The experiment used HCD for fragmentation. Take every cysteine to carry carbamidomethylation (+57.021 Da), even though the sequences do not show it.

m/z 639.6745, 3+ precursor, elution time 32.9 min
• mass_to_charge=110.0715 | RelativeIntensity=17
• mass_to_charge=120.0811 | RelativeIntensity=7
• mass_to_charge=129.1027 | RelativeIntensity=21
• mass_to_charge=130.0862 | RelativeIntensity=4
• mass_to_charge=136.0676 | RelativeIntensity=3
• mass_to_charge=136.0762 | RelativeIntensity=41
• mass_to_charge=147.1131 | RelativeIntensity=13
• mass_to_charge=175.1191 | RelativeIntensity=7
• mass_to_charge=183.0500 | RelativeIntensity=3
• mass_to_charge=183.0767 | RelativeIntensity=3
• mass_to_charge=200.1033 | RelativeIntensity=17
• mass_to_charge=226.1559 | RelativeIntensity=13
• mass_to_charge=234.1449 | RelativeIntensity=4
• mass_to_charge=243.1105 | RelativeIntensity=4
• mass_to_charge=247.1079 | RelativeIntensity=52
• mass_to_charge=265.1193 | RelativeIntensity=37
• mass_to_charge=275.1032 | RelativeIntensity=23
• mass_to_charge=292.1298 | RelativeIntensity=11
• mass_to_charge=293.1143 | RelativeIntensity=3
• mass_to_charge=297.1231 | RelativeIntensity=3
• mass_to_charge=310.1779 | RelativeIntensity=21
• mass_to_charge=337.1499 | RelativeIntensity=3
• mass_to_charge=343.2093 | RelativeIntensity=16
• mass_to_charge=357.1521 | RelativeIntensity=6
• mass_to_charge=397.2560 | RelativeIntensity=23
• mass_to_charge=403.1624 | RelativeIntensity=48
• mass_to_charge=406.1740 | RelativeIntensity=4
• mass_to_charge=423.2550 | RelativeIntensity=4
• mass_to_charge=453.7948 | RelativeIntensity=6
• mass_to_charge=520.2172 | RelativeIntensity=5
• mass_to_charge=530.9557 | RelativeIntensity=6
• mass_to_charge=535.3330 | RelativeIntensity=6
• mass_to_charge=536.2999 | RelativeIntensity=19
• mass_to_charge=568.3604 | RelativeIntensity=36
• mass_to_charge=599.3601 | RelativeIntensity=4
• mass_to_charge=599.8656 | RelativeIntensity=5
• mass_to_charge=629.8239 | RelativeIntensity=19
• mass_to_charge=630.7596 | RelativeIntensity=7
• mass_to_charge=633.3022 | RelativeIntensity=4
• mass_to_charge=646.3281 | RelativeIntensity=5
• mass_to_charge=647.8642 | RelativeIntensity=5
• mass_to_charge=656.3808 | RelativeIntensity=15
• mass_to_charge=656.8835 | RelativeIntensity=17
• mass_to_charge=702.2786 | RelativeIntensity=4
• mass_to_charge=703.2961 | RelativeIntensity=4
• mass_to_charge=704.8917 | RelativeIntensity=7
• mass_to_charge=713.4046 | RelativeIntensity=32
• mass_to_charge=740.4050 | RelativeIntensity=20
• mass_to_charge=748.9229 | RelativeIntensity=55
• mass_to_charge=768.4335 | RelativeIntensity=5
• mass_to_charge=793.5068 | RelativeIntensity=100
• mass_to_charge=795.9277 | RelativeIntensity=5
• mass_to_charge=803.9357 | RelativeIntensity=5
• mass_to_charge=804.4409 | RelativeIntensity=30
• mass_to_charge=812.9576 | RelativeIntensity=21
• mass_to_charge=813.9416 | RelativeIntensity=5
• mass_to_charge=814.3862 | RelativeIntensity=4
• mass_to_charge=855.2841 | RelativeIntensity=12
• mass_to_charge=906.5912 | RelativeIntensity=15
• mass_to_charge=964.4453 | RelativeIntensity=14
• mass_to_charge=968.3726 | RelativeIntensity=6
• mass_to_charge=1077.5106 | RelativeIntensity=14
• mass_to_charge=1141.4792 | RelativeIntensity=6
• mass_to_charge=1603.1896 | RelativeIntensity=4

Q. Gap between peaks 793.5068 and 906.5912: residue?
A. The gap is 113.0844, which matches leucine or isoleucine (L/I), residue mass 113.0841.

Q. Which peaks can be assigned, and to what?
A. 136.0762 [immonium Y], 175.1191 [y1], 200.1033 [int. QA], 226.1559 [int. PK], 243.1105 [int. NQ], 265.1193 [a2], 275.1032 [b2-H2O], 292.1298 [int. YQ], 293.1143 [b2], 343.2093 [y3], 357.1521 [int. NNQ], 397.2560 [y7^2], 403.1624 [b3-H2O], 406.1740 [int. NQY], 453.7948 [y8^2], 520.2172 [int. NNQY], 535.3330 [y9^2], 568.3604 [y5], 599.3601 [y10^2], 599.8656 [y10^2 M+1], 647.8642 [y11-NH3^2], 656.3808 [y11^2], 656.8835 [y11^2 M+1], 702.2786 [b6-H2O], 704.8917 [y12-NH3^2], 713.4046 [y12^2], 740.4050 [y13-NH3^2], 748.9229 [y13^2], 793.5068 [y7], 804.4409 [y14-NH3^2], 812.9576 [y14^2], 906.5912 [y8]

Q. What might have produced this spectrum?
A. EYQANNQYIPKPKPAR - secure

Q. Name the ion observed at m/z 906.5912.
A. The peak at m/z 906.5912 is the ion y8, which here means the last 8 residues (IPKPKPAR), charge 1+.

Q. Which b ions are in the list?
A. b2.

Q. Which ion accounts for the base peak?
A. mz=793.5068; ion=y7; description=the last 7 residues (PKPKPAR), charge 1+

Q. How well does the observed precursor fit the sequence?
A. The calculated value is m/z 639.6708, and the resulting error is +5.8 ppm.